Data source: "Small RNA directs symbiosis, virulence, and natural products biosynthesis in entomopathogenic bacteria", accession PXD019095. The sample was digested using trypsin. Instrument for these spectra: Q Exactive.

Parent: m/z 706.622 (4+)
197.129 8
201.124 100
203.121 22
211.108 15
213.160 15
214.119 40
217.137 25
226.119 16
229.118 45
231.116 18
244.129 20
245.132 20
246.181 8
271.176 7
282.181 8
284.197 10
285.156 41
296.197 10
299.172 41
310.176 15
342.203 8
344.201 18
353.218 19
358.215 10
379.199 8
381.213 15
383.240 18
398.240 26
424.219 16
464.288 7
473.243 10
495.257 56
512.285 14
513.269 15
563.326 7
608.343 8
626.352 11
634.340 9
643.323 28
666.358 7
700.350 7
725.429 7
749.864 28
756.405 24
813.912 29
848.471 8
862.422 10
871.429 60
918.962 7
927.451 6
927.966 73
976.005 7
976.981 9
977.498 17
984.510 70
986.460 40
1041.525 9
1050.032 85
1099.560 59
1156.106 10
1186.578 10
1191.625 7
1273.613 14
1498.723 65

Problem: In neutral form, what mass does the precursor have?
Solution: 2822.459 Da [(m/z − 1.00728) × 4].

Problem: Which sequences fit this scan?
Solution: EVVNALVMLLDKPQSSLDDLMEHVK [99%]

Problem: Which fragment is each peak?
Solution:
a2: 201.124
int(VM-CO): 203.121
b2-H2O: 211.108
int(LV): 213.160
int(VN): 214.119
int(ML-CO): 217.137
int(PQ): 226.119
b2: 229.118
int(VM): 231.116
int(DK): 244.129
int(ML): 245.132
y2: 246.181
int(ALV): 284.197
int(VNA): 285.156
int(NAL): 299.172
b3-H2O: 310.176
int(LLD): 342.203
int(LVM): 344.201
int(MLL): 358.215
y3: 383.240
int(VNAL): 398.240
b4-H2O: 424.219
int(MLLD): 473.243
b5-H2O: 495.257
y4: 512.285
b5: 513.269
b6-H2O: 608.343
b6: 626.352
y5: 643.323
y18+++: 700.350
y13++: 749.864
y6: 756.405
y14++: 813.912
y15-H2O++: 862.422
y7: 871.429
y16-H2O++: 918.962
y16++: 927.966
y17-NH3++: 976.005
y17++: 984.510
y8: 986.460
y18-NH3++: 1041.525
y18++: 1050.032
y20++: 1156.106
y10: 1186.578
y21++: 1191.625
y11: 1273.613
y13: 1498.723

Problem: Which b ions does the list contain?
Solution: b2, b5 and b6.

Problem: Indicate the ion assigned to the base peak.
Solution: At m/z 201.124: a2, corresponding to the first 2 residues (EV), charge 1+, minus CO.

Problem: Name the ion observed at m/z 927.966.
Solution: m/z 927.966, ion y16++, the last 16 residues (LDKPQSSLDDLMEHVK), charge 2+.

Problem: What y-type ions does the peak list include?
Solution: y2, y3, y4, y5, y6, y7, y8, y10, y11, y13, y14, y16, y17, y18, y20 and y21.